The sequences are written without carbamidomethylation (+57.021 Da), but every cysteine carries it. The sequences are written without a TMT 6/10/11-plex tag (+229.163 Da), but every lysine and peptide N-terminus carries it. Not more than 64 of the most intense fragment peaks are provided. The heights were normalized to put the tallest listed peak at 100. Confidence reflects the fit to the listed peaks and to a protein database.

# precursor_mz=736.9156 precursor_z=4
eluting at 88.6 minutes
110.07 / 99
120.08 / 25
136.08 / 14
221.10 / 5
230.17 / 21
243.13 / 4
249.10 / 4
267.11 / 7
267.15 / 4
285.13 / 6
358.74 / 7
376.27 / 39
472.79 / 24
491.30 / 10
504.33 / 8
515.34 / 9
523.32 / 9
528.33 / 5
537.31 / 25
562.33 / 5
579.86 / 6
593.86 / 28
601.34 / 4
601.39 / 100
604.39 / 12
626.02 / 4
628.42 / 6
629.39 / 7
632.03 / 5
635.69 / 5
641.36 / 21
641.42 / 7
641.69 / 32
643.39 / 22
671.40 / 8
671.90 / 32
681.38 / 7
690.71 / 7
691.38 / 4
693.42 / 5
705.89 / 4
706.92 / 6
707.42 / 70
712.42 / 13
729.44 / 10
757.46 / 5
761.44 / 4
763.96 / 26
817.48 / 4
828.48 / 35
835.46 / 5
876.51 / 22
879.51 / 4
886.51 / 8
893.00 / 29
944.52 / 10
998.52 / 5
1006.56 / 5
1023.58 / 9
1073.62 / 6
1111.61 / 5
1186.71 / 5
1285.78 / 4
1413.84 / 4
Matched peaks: 376.27 y1 | 504.33 y2 | 601.39 y3 | 729.44 y4 | 876.51 y5 | 1023.58 y6 | 358.74 b2^2+ | 472.79 b4^2+ | 1073.62 b5 | 537.31 b5^2+ | 1186.71 b6 | 593.86 b6^2+ | 1285.78 b7 | 643.39 b7^2+ | 671.90 b8^2+ | 1413.84 b9 | 707.42 b9^2+ | 763.96 b10^2+ | 828.48 b11^2+ | 893.00 b12^2+ | 641.36 b13^3+ | 712.42 y4-NH3 | 1006.56 y6-NH3 | 243.13 int(EL) | 249.10 int(EH-H2O) | 267.11 int(EH) | 285.13 int(HF) | 110.07 imm(H) | 120.08 imm(F) | 230.17 whole tag | 641.69 b13^3+ isotope
Proposed sequence: KELDELVGAIEEHFFQPQK [very strong]
Calculated monoisotopic mass: 2943.6314 Da; From protein: Phosphopentomutase (Pgm2, Q7TSV4); Organism: Mus musculus; Order taken from the database: K1-E2, L3-D4

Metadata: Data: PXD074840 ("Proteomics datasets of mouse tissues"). Sample source (organism): Mus musculus. Tissue-resolved proteome and N-glycoproteome atlas of adult male and female C57BL/6N mice across many tissues. Each tissue was analysed as a TMT 11-plex set of five males and five females plus a pooled reference. The sample: strain: C57BL/6N; sex: male and female mixed in TMT set. enzyme=trypsin. Instrument: Orbitrap Exploris 240, HCD.